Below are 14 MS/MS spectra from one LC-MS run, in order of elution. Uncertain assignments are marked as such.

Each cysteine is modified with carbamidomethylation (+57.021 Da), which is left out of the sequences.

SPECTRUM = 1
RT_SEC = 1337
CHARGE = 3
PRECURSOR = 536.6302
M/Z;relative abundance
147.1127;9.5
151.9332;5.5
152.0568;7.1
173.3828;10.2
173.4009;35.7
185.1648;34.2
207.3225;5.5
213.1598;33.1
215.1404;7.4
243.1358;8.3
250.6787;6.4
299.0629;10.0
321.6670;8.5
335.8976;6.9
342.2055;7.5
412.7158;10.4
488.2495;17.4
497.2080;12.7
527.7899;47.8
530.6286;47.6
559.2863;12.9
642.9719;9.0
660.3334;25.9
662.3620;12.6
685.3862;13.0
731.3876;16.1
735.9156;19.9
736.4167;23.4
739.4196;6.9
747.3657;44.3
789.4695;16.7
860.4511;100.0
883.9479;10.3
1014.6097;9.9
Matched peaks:
- y(1), 147.11
- b(5), 497.21
- p-H2O³⁺, 530.63
- y(13)²⁺, 685.39
- b(14)²⁺, 731.39
- y(14)²⁺, 735.92
- y(14)²⁺+i, 736.42
- y(7), 789.47
- y(9), 1014.61
Peptide candidates:
1. HTNSGPPKLEVTSIK	probable
Modified residues: none; Backbone bonds with an ion: 6 of 14; Neutral mass: 1606.869 Da

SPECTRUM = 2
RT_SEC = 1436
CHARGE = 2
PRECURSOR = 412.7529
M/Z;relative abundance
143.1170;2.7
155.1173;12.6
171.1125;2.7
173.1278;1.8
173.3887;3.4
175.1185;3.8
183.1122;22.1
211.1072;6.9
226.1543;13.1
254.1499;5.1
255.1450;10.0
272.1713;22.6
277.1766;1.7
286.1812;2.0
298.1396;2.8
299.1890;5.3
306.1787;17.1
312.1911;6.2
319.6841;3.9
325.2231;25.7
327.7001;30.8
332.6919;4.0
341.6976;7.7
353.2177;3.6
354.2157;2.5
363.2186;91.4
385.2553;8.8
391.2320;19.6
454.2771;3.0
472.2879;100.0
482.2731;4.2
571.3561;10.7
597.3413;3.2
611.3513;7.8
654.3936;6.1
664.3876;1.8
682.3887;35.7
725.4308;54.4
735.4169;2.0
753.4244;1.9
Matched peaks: nothing assigned
Peptide candidates: no peptide assigned
Neutral mass: 823.491 Da

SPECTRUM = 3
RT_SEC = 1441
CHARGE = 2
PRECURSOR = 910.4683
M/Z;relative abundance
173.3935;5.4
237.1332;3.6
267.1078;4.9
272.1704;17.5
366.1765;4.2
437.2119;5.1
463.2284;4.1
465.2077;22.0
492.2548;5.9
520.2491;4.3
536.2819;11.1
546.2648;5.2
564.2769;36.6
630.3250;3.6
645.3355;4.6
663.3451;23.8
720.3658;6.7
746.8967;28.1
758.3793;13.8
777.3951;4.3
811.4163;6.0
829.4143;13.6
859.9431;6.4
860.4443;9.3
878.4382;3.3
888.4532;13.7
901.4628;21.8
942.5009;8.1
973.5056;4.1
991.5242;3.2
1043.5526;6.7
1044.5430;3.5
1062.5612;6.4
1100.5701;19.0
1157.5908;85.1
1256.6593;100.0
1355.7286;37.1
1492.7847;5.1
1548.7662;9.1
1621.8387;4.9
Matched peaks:
- int HV, 237.13
- int EH, 267.11
- y(2), 272.17
- int EHV, 366.18
- a(4), 437.21
- int PEHV, 463.23
- b(4), 465.21
- a(5), 536.28
- b(5)-H2O, 546.26
- b(5), 564.28
- y(6), 630.33
- b(6)-H2O, 645.34
- b(6), 663.35
- b(7), 720.37
- y(16)²⁺, 746.90
- y(8), 758.38
- b(8), 777.40
- y(17)²⁺, 811.42
- y(9), 829.41
- y(18)²⁺, 859.94
- y(18)²⁺+i, 860.44
- b(9), 878.44
- p-H2O²⁺, 901.46
- y(10), 942.50
- b(10)-H2O, 973.51
- b(10), 991.52
- y(11), 1043.55
- b(11)-H2O, 1044.54
- b(11), 1062.56
- y(12), 1100.57
- y(13), 1157.59
- y(14), 1256.66
- y(15), 1355.73
- y(16), 1492.78
- b(17), 1548.77
- y(17), 1621.84
Peptide candidates:
1. TPEHVVGGTLAGATGAEPR	confident
Modified residues: none; Backbone bonds with an ion: 13 of 18; Neutral mass: 1818.922 Da

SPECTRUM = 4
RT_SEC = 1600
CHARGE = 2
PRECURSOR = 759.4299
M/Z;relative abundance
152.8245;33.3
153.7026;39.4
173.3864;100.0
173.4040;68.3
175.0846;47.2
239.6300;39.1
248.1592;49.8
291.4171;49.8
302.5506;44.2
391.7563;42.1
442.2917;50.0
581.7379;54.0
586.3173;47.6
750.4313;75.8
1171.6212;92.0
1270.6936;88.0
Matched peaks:
- y(2), 248.16
- b(11)²⁺, 586.32
- p-H2O²⁺, 750.43
- b(11), 1171.62
- b(12), 1270.69
Peptide candidates:
1. RLIESTETALGVTK	unlikely
Neutral mass: 1516.845 Da

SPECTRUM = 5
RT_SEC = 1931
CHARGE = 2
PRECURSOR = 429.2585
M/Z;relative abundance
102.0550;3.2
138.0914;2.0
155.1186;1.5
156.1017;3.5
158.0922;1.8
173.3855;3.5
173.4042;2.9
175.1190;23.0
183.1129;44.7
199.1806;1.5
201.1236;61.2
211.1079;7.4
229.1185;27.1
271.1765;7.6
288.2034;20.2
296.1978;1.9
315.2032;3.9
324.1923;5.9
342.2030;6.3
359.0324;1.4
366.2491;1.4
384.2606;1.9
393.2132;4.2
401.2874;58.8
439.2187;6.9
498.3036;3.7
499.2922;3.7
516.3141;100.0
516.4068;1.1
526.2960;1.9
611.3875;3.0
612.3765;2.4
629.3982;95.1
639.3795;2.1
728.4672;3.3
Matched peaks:
- y(1)-NH3, 158.09
- y(1), 175.12
- a(2), 201.12
- b(2)-H2O, 211.11
- b(2), 229.12
- y(2)-NH3, 271.18
- y(2), 288.20
- y(5)²⁺, 315.20
- b(3)-H2O, 324.19
- b(3), 342.20
- y(4)-H2O, 498.30
- y(4)-NH3, 499.29
- y(4), 516.31
- y(5)-H2O, 611.39
- y(5)-NH3, 612.38
- y(5), 629.40
Peptide candidates:
1. DLILDLR	possible
2. DLIDLLR	possible
Neutral mass: 856.502 Da

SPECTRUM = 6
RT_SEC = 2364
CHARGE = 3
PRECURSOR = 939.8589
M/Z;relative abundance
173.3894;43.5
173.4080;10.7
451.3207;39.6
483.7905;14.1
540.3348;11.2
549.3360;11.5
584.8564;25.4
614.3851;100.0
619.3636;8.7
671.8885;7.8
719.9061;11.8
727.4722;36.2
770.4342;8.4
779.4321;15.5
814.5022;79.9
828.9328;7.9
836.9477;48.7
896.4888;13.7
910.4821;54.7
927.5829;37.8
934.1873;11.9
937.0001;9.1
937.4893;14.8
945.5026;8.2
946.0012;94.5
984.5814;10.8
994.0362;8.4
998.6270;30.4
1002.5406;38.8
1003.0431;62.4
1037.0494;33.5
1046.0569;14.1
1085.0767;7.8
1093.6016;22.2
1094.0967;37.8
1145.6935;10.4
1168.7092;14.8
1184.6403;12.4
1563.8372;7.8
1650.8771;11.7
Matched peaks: nothing assigned
Peptide candidates: unknown
Neutral mass: 2816.555 Da

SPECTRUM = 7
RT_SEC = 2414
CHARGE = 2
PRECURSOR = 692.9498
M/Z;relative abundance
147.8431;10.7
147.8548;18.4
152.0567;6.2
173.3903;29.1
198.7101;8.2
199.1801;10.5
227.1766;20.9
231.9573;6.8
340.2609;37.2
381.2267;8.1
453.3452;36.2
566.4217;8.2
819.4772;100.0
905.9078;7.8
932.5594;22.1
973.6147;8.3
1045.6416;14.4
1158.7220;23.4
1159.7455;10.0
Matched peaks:
- a(2), 199.18
- b(2), 227.18
- b(3), 340.26
- y(3), 381.23
- b(4), 453.35
- b(5), 566.42
- y(7), 819.48
- y(8), 932.56
- y(9), 1045.64
- y(10), 1158.72
Peptide candidates:
1. IILLIPVLEPHK	probable
Modified residues: none; Backbone bonds with an ion: 5 of 11; Neutral mass: 1383.885 Da

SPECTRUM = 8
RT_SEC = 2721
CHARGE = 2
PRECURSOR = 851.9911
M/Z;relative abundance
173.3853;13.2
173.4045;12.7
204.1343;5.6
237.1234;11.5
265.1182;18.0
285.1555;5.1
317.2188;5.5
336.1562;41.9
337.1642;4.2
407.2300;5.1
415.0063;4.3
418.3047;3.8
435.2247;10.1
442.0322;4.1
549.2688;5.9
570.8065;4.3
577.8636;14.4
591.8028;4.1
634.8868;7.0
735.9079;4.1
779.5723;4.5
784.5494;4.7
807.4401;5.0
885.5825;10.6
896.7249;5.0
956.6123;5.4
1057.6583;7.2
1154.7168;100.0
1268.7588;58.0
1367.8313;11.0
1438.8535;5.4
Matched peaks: nothing assigned
Peptide candidates: unidentified
Neutral mass: 1701.968 Da

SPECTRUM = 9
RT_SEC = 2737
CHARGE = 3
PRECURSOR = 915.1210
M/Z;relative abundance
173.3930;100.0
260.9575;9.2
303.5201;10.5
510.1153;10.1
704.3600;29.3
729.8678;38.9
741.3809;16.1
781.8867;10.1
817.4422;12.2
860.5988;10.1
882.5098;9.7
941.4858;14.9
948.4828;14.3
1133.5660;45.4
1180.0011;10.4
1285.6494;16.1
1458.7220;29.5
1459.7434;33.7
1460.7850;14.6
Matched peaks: nothing assigned
Peptide candidates: no reliable match
Neutral mass: 2742.341 Da

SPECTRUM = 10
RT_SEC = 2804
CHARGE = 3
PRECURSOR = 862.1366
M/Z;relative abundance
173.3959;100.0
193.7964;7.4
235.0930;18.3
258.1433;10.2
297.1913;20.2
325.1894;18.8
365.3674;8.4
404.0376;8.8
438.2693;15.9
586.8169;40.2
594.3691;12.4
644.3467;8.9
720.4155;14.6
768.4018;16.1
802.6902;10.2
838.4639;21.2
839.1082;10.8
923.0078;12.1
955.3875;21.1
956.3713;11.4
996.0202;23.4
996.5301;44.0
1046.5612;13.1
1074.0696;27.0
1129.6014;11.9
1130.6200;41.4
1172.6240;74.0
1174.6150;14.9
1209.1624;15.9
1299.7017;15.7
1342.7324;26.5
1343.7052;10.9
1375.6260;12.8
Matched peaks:
- a(4), 297.19
- b(4), 325.19
- b(5), 438.27
- y(11)²⁺, 586.82
- b(7), 594.37
- y(7), 720.42
- y(25)³⁺, 838.46
- y(19)²⁺, 996.02
- y(19)²⁺+i, 996.53
- y(21)²⁺, 1074.07
- b(12), 1129.60
- y(22)²⁺, 1130.62
- y(11), 1172.62
- b(14), 1299.70
- y(13), 1342.73
Peptide candidates:
1. APGVLGVFTAESLGLPAFHGFAALNK	probable
Modified residues: none; Backbone bonds with an ion: 9 of 25; Neutral mass: 2583.388 Da

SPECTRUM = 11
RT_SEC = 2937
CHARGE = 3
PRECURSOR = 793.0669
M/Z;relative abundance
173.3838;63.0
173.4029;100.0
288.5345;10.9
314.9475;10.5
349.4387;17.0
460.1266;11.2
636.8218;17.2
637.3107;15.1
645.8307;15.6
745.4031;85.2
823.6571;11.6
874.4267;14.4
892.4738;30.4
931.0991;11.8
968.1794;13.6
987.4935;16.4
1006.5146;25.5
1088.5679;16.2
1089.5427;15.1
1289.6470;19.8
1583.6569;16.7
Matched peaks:
- y(7), 745.40
- y(8), 892.47
- b(9), 987.49
- y(9), 1006.51
- y(11), 1289.65
Peptide candidates:
1. SPVGPCYLITPWNFPLAMGTR	probable
Modified residues: only the fixed ones; Backbone bonds with an ion: 5 of 20; Neutral mass: 2376.179 Da

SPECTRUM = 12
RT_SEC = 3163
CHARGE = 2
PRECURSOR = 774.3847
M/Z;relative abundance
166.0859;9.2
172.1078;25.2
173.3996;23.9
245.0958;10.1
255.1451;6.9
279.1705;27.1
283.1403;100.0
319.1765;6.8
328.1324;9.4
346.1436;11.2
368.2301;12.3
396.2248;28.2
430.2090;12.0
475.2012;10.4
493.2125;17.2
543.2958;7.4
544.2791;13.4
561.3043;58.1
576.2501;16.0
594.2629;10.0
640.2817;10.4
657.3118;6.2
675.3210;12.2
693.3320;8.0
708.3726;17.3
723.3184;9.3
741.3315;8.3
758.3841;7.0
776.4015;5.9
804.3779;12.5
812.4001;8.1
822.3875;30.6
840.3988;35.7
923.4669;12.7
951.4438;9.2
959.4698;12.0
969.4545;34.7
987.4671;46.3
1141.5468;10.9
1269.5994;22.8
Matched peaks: nothing assigned
Peptide candidates: none found
Neutral mass: 1546.755 Da

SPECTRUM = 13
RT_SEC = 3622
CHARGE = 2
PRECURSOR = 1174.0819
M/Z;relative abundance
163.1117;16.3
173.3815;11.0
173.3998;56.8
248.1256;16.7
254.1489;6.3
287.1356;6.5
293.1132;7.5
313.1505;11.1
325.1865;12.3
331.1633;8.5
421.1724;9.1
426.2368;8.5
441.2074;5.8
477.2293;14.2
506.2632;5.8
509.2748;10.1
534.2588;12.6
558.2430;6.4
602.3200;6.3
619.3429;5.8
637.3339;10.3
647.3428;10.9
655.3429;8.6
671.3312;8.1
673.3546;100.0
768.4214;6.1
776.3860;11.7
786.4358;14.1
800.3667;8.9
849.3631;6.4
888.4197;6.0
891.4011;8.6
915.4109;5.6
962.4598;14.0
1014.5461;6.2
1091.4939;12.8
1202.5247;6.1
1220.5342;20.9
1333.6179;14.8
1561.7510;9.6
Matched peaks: nothing assigned
Peptide candidates: not identified
Neutral mass: 2346.149 Da

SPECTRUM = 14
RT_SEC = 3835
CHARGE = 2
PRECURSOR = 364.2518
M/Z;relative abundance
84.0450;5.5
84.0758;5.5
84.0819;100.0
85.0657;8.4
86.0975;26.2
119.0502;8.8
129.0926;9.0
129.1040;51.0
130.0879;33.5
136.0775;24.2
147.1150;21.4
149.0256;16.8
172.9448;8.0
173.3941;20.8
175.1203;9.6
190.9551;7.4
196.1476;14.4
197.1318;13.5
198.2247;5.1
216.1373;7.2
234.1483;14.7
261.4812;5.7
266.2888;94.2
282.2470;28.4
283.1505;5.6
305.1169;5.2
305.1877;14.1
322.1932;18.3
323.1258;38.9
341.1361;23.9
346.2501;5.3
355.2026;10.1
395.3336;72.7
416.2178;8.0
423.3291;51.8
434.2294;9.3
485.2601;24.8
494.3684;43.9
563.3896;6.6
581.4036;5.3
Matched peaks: nothing assigned
Peptide candidates: no reliable match
Neutral mass: 726.489 Da

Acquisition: The sample was sourced from Ferrimicrobium acidiphilum DSM 19497. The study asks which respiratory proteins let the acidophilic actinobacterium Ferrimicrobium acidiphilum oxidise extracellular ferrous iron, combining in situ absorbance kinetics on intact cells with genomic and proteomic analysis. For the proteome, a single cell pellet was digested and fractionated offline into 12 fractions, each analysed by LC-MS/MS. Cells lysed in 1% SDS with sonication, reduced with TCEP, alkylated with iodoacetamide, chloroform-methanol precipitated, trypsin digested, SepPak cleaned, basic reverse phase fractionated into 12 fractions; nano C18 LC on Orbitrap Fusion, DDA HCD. Conditions of this sample: run type: fraction series; strain: DSM 19497; material: cells; fraction: basic reverse phase fraction 08. The digest was prepared with trypsin. Data were collected with HCD fragmentation on Orbitrap Fusion.